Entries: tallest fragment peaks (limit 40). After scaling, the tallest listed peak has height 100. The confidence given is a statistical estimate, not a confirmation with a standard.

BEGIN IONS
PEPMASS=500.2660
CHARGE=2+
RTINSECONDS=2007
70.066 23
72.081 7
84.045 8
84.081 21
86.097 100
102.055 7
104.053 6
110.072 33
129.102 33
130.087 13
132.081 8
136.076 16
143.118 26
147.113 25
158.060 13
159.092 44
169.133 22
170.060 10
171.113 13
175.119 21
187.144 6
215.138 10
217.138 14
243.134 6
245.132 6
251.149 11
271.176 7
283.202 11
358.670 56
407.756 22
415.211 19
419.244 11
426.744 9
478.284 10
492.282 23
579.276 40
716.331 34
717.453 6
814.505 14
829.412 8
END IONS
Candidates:
1. GLLHC[+57.0215]MIR - 0.99
Molecular formula: C42H74N14O10S2
Calculated monoisotopic mass: 998.5154 Da
Precursor error: +2.1 ppm
Matched intensity: 52%
Taxon: Mus musculus
Observed mass: 998.517 Da
Peak identities:
  86.10 imm(L/I)
  358.67 y5 2+
  579.28 y4
  716.33 y5
  110.07 imm(H)
  143.12 a2
  175.12 y1
  415.21 y6 2+
  217.14 int(MI-CO)
  171.11 b2
  419.24 y3
  251.15 int(LH)
  829.41 y6
  271.18 y2-NH3
  245.13 int(MI)
  104.05 imm(M)

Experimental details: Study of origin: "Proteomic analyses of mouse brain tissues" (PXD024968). Species of origin: Mus musculus. Protein cleavage by trypsin. The instrument in this experiment was Q Exactive HF; ions were fragmented by HCD.